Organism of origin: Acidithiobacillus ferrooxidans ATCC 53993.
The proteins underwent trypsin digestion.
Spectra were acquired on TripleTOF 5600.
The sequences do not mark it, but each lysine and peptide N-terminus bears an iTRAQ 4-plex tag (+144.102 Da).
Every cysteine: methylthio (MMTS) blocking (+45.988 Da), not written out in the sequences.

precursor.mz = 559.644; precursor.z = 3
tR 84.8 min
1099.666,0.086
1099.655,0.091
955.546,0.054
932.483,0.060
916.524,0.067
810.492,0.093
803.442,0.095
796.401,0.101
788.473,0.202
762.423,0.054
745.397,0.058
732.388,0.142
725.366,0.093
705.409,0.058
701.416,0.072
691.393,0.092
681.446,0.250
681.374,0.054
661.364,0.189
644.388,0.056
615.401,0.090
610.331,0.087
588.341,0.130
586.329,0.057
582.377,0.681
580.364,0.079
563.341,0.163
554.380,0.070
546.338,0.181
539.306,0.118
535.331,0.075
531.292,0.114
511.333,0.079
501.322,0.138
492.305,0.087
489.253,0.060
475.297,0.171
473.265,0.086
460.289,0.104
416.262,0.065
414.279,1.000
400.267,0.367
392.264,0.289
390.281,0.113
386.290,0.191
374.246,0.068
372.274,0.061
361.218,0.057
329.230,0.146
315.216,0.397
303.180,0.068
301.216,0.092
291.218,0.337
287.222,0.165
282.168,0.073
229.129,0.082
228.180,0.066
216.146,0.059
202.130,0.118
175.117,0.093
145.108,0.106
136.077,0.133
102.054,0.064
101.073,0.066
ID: GLVPAVEAADAM(+15.99)TK
How sure: confident, 99%
Monoisotopic mass: 1675.9058 Da; Matched intensity: 54%; Cleavages seen: 13 of 13; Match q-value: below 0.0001; Protein match: BMC domain-containing protein (csoS1C, Q9X5Z6); Residues: 16-29; Species: Acidithiobacillus ferrooxidans; Neutral mass: 1675.910 Da; Stretches of unproven order: none
Labelled peaks: 102.054 is Imm-E, 202.130 is b(1), 287.222 is a(2), 291.218 is y(1), 315.216 is b(2), 374.246 is y(2)-H2O, 386.290 is a(3), 392.264 is y(2), 414.279 is b(3), 511.333 is b(4), 539.306 is y(3), 546.338 is y(4)-CH4SO, 554.380 is a(5), 582.377 is b(5), 610.331 is y(4), 661.364 is y(5)-CH4SO, 681.446 is b(6), 725.366 is y(5), 796.401 is y(6), 803.442 is y(7)-CH4SO, 810.492 is b(7), 932.483 is y(8)-CH4SO